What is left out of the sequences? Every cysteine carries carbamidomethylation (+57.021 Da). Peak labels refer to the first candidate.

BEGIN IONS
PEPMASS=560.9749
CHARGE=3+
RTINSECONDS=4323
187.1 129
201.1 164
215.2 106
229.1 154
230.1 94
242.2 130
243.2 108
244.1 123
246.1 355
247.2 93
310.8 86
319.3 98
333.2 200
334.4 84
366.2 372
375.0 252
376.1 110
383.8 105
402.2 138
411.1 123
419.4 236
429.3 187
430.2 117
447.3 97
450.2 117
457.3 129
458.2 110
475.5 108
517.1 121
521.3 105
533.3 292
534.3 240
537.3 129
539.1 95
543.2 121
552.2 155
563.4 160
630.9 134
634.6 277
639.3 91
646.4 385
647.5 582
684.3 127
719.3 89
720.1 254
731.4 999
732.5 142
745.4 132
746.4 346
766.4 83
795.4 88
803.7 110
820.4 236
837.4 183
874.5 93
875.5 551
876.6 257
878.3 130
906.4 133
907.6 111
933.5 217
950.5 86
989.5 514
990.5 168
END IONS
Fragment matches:
| m/z | ion |
|---|---|
| 319.3 | y3+ +SGR |
| 450.2 | y4+ +M |
| 563.4 | y5+ +I |
| 634.6 | y6+ +A |
| 731.4 | y7+ +P |
| 366.2 | y7++ |
| 537.3 | b5+ |
| 766.4 | b7+ +TQ |
| 419.4 | b8++ +A |
| 950.5 | b9+ +I |
| 215.2 | y2-NH3+ |
| 732.5 | y7+ isotope |
Peptide matches: {"PTPIQTQAIPAIMSGR": "99%"}
Modified residues: none
Chemical formula: C73H125N21O22S
Theoretical neutral mass: 1679.9029 Da
Mass error: -0.0 ppm
Backbone bonds with an ion: 8 of 15
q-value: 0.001
From protein: Probable ATP-dependent RNA helicase DDX46 (Ddx46, Q569Z5)
Residues: 395-410
Species: Mus musculus
Neutral mass: 1679.903 Da
Order taken from the database: P1-Q5, T6-Q7, S14-R16

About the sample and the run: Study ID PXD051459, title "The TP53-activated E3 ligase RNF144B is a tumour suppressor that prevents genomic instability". The sample comes from Mus musculus. Sample conditions: material: oncogene-expressing (E1A, HRas G12V) mouse embryonic fibroblasts; genotype: control shRNA (Renilla); medium: DMEM with 10% FBS. The proteins underwent trypsin digestion. Which instrument and fragmentation? Orbitrap Eclipse and HCD. Fragment masses are of low resolution, good to about 0.5 m/z.